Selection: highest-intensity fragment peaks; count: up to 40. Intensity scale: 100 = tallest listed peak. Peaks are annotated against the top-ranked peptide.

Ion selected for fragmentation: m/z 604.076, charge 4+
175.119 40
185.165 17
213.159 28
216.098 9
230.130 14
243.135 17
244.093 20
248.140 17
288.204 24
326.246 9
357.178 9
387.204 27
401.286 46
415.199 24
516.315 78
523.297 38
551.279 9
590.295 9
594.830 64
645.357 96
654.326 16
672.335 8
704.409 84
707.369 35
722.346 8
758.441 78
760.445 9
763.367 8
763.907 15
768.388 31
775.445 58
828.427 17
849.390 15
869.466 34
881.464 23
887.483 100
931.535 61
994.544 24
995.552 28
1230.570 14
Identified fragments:
175.119 → y1+
216.098 → a2+
243.135 → internal EL
244.093 → b2+
288.204 → y2+
357.178 → b3+
401.286 → y3+
516.315 → y4+
551.279 → b9++
590.295 → b5-NH3+
645.357 → y5+
707.369 → b12++
722.346 → b6+
758.441 → y6+
763.907 → b13++
828.427 → b14++
869.466 → y7-H2O+
887.483 → y7+
Candidate sequences:
- NELHLDHNKIQAIELEDLLR (near certain, 99%)
Modifications: none
Intensity explained: 51%
From protein: Biglycan (BGN, P21810)
Protein's organism: Homo sapiens
Peptide ends: one end was not made by the enzyme
Residues whose order the peaks leave open: N1-E2, H4-D6, H7-K9, I10-A12

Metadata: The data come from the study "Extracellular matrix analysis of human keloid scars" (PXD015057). Species of origin: Homo sapiens. Sample conditions: material: dermis (de-epithelialized skin); extract: 4 M guanidine hydrochloride (integral ECM fraction). Digest: trypsin. Measured on Q Exactive.